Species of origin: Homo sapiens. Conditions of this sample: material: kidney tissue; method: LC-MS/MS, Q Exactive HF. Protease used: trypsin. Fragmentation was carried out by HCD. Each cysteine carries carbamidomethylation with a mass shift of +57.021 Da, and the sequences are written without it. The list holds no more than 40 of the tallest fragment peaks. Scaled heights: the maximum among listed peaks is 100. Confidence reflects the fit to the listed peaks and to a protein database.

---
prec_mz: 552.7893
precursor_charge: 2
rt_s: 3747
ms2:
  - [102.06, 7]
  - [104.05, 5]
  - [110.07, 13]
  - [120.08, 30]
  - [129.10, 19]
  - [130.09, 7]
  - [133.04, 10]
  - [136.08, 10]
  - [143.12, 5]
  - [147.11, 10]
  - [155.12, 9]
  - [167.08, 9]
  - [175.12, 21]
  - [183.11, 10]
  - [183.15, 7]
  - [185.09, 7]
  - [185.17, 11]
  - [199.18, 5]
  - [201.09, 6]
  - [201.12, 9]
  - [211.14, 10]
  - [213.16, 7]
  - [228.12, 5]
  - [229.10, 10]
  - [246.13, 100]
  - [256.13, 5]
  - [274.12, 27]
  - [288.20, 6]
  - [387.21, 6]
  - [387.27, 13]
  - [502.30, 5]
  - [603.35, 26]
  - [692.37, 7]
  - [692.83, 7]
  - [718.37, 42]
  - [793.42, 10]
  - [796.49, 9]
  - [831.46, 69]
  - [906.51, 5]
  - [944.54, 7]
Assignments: {"a2": 246.13, "y7": 831.46, "y6": 718.37, "b2": 274.12, "y5": 603.35, "y1": 175.12, "y3": 387.27, "VL-CO internal": 185.17, "a1": 133.04, "VL internal": 213.16, "y8": 944.54, "b3": 387.21, "y2": 288.20, "y4": 502.30}
Proposed peptide: CLLDTDVLR (0.99)
Elemental formula: C46H81N13O16S | Theoretical neutral mass: 1103.5645 Da | Intensity explained: 60% | Bonds covered: 8 of 8